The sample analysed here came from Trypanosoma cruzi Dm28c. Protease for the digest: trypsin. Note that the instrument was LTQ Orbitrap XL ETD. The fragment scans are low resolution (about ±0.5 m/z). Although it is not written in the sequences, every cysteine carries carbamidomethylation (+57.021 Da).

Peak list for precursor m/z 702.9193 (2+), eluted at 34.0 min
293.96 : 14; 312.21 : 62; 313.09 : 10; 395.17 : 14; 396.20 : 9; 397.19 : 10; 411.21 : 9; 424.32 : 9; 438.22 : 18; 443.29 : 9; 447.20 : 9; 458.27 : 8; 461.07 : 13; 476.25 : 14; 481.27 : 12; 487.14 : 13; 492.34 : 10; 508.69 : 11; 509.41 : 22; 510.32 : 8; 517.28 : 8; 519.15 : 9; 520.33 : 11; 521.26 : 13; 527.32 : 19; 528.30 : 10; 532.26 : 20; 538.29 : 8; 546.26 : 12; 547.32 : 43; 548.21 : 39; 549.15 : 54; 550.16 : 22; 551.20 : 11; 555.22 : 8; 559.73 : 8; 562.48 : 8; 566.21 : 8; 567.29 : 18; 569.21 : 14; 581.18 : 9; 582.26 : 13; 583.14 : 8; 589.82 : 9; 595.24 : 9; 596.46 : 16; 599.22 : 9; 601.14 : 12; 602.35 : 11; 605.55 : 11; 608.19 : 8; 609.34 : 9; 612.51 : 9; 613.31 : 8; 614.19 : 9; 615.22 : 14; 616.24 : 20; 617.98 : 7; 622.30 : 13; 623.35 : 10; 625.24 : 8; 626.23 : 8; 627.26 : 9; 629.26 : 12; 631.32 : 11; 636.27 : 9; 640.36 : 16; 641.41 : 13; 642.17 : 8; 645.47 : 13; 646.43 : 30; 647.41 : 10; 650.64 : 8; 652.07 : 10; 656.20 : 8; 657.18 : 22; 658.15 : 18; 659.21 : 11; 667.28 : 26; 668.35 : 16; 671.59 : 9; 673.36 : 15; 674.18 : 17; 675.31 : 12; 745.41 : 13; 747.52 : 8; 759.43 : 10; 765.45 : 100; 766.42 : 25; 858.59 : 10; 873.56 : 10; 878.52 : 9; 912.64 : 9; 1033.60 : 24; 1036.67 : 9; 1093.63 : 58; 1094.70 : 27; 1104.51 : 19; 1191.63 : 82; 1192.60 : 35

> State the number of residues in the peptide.
Peptide length = 13 residues.

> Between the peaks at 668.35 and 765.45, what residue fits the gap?
The spacing of 97.10 matches proline (P), whose residue mass is 97.05.

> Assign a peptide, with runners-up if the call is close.
LLAASAIPIKDHR (0.99)

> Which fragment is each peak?
765.45  y6
312.21  y2
1093.63  b11
547.32  b11^2
646.43  y12^2
1094.70  b11 isotope
766.42  y6 isotope
527.32  b6
438.22  b5-H2O
640.36  b7
668.35  y5
878.52  y7
1036.67  y9
747.52  y6-H2O
538.29  y4-NH3
555.22  y4